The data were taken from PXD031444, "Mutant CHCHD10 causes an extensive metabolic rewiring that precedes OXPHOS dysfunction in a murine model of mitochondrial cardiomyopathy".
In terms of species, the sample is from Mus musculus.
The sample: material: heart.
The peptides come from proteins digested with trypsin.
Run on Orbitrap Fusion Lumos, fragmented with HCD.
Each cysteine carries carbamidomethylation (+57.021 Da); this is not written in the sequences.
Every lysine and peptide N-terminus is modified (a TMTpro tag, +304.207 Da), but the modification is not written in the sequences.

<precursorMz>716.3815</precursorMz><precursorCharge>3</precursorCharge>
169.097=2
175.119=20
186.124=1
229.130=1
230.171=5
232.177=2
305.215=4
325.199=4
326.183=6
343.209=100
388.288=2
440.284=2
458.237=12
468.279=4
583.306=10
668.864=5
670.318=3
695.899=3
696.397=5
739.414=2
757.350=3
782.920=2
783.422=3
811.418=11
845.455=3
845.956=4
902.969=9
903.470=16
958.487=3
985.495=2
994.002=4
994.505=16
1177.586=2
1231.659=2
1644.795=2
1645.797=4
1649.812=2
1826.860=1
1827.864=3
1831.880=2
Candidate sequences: {"YDLDFKSPDDPAR": 0.99}
Error: +1.6 ppm
Share of listed intensity explained: 82%
Bond coverage: 10 of 12
Taxon: Mus musculus
Order taken from the database: P8-D9, P11-A12
Labelled peaks:
* 169.097 = int(PA)
* 175.119 = y1
* 229.130 = y2-NH3
* 305.215 = intact tag
* 325.199 = y3-H2O
* 326.183 = y3-NH3
* 343.209 = y3
* 440.284 = a1
* 458.237 = y4
* 468.279 = b1
* 583.306 = b2
* 668.864 = y9^2+
* 670.318 = y6
* 695.899 = b6^2+
* 696.397 = b3
* 739.414 = b7^2+
* 757.350 = y7
* 782.920 = y11^2+
* 783.422 = a4
* 811.418 = b4
* 845.455 = b9^2+
* 845.956 = b9^2+ 13C
* 902.969 = b10^2+
* 903.470 = b10^2+ 13C
* 958.487 = b5